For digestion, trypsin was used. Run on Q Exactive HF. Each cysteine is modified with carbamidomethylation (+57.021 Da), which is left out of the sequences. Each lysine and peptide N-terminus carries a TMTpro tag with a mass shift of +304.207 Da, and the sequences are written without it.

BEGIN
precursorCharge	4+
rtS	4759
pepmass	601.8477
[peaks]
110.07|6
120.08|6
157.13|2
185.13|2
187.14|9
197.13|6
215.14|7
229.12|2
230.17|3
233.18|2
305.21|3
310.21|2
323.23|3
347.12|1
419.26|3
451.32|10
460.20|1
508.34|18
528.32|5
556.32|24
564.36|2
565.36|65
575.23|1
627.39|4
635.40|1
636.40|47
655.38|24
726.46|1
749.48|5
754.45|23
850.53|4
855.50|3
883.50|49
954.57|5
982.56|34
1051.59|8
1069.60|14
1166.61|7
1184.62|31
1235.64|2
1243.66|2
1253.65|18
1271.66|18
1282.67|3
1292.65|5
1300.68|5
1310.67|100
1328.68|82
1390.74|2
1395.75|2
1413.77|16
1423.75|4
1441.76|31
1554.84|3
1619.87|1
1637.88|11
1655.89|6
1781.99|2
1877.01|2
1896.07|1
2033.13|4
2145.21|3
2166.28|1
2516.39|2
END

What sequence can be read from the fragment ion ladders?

Precursor m/z 601.8477, charge 4+, neutral mass 2403.362 Da.

With water plus a proton (19.018) as the starting point, the y ladder from the C-terminus reads:
y1 451.32: +432.30 = K(+304.21)
y2 508.34: +57.02 = G
y3 565.36: +57.02 = G
y4 636.40: +71.04 = A
y5 749.48: +113.08 = L/I
y6 850.53: +101.05 = T
Delta (MH+ - last y): 1553.84 = residues not identified by this step

Start at 1.007 (a proton) and follow the b series from the N-terminus:
b1 419.26: +418.25 = N with the terminal +304.21
b2 556.32: +137.06 = H
b3 655.38: +99.06 = V
b4 754.45: +99.07 = V
b5 883.50: +129.05 = E
b6 982.56: +99.06 = V
b7 1069.60: +87.04 = S
b8 1184.62: +115.02 = D
b9 1271.66: +87.04 = S
b10 1328.68: +57.02 = G
b11 1441.76: +113.08 = L/I
b12 1554.84: +113.08 = L/I
b13 1655.89: +101.05 = T

The sequence assigned to this spectrum is NHVVEVSDSGLITIAGGK, and its computed mass is 2403.362 Da. The ladders do not distinguish L from I.

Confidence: near certain, 99%
Annotated peaks: 110.07 is immonium H; 157.13 is internal-IA-CO; 185.13 is internal-IA; 187.14 is internal-IT-CO; 197.13 is internal-IT-H2O; 215.14 is internal-IT; 229.12 is internal-VE; 305.21 is whole tag; 347.12 is internal-SDSG; 419.26 is b1+; 451.32 is y1+; 508.34 is y2+; 528.32 is a2+; 556.32 is b2+; 565.36 is y3+; 627.39 is a3+; 636.40 is y4+; 655.38 is b3+; 726.46 is a4+; 749.48 is y5+; 754.45 is b4+; 850.53 is y6+; 855.50 is a5+; 883.50 is b5+; 954.57 is a6+; 982.56 is b6+; 1051.59 is b7-H2O+; 1069.60 is b7+; 1166.61 is b8-H2O+; 1184.62 is b8+; 1243.66 is a9+; 1253.65 is b9-H2O+; 1271.66 is b9+; 1300.68 is a10+; 1310.67 is b10-H2O+; 1328.68 is b10+; 1413.77 is a11+; 1423.75 is b11-H2O+; 1441.76 is b11+; 1554.84 is b12+; 1637.88 is b13-H2O+; 1655.89 is b13+